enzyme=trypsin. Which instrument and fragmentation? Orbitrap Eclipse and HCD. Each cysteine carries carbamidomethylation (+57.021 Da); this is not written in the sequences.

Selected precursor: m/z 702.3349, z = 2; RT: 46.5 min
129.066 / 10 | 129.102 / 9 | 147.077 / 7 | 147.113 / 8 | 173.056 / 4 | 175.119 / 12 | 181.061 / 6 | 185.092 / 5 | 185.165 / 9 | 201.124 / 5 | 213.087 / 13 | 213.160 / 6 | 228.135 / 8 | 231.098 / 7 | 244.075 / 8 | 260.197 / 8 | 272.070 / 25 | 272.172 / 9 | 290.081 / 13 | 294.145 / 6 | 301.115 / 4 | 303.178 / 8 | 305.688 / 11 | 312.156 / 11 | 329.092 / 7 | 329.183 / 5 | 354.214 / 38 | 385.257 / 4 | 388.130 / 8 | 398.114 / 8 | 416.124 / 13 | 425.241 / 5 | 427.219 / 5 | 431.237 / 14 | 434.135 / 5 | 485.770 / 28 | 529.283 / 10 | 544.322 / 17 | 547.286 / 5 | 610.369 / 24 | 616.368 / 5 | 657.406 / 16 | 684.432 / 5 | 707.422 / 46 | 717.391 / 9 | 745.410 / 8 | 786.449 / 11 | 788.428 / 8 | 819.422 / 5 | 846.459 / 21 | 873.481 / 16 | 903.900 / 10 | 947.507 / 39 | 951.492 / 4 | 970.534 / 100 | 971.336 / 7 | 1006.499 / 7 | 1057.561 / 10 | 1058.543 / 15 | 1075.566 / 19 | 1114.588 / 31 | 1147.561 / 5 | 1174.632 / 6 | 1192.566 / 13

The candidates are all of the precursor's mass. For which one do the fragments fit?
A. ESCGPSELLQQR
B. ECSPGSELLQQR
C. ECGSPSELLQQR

Answer C: ECGSPSELLQQR. Count the b and y ions that match: 10 for A, 9 for B and 14 for C.

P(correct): 99%
Assigned peaks: 175.119 is y1; 185.092 is internal SP; 272.070 is b2-H2O; 290.081 is b2; 303.178 is y2; 329.092 is b3-H2O; 416.124 is b4-H2O; 427.219 is internal PSEL; 431.237 is y3; 434.135 is b4; 485.770 is y8++; 529.283 is y9++; 544.322 is y4; 657.406 is y5; 786.449 is y6; 873.481 is y7; 970.534 is y8; 1057.561 is y9; 1114.588 is y10
Probable second peptide in the scan: GDQPGAGNDNDDDEPPQLPR, 3+, precursor 702.97. Ions: 173.056 is b2; 272.172 is y2; 301.115 is b3; 385.257 is y3; 610.369 is y5; 707.422 is y6; 951.492 is y8